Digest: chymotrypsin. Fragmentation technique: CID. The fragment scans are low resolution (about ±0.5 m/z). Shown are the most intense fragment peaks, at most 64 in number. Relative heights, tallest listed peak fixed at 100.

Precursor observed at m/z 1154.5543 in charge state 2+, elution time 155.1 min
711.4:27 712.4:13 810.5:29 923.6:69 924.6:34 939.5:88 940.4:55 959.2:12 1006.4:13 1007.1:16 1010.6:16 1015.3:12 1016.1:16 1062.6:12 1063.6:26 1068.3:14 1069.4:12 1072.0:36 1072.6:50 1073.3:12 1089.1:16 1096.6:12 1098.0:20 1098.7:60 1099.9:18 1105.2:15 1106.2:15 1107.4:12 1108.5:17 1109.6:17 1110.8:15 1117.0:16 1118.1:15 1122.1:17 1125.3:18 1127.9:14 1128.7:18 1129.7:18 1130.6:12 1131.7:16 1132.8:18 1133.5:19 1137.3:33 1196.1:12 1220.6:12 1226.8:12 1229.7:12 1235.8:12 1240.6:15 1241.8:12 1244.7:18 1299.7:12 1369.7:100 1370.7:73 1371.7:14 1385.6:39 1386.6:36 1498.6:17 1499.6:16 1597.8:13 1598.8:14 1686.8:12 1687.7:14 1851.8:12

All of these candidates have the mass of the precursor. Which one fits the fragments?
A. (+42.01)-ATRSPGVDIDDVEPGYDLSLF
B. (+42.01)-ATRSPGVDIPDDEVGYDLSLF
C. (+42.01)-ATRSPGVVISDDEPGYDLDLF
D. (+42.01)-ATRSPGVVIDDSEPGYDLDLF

Selected: C, (+42.01)-ATRSPGVVISDDEPGYDLDLF. In terms of matched b and y ions, the counts are 7 for A, 7 for B, 16 for C and 14 for D.

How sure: 99%
Peak assignments:
y8: 939.5
y12: 1385.6
y13: 1498.6
y14: 1597.8
b7: 711.4
b8: 810.5
b9: 923.6
b10: 1010.6
b12: 1240.6
b13: 1369.7
b16: 1686.8
b20++: 1072.0
b7 13C: 712.4
b9 13C: 924.6
y8 13C: 940.4
b12 13C: 1241.8
b13 13C: 1370.7
y12 13C: 1386.6
y13 13C: 1499.6
y14 13C: 1598.8
b16 13C: 1687.7